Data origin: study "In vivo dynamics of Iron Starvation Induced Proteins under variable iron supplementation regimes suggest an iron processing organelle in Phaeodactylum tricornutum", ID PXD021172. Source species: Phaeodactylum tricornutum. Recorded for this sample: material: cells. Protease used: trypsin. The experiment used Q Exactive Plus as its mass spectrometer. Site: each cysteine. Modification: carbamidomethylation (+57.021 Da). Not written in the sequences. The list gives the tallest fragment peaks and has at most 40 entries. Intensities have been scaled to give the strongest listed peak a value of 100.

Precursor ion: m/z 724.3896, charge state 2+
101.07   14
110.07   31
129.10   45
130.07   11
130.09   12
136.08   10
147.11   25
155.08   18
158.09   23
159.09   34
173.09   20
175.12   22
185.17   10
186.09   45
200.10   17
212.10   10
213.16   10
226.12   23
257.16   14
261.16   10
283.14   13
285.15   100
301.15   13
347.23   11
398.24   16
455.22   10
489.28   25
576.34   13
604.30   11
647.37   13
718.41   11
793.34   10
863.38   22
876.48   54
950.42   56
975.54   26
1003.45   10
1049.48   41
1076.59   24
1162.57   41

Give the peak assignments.
y(10)+ = 876.48, y(1)-H2O+ = 129.10, y(11)+ = 975.54, y(1)+ = 147.11, y(12)+ = 1076.59, b(3)-H2O+ = 226.12, b(2)+ = 173.09, b(2)-H2O+ = 155.08, internal AAG = 200.10, Q immonium = 101.07, y(7)+ = 647.37, internal TAQ-H2O = 283.14, y(6)+ = 576.34, internal TAQ = 301.15, y(1)-NH3+ = 130.09, y(8)+ = 718.41, y(3)+ = 347.23, b(5)-H2O+ = 455.22

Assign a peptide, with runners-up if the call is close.
1. ATAQTVGTAAGTASLK 0.99

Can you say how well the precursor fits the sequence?
With a calculated m/z of 724.3912, the error comes to -2.2 ppm.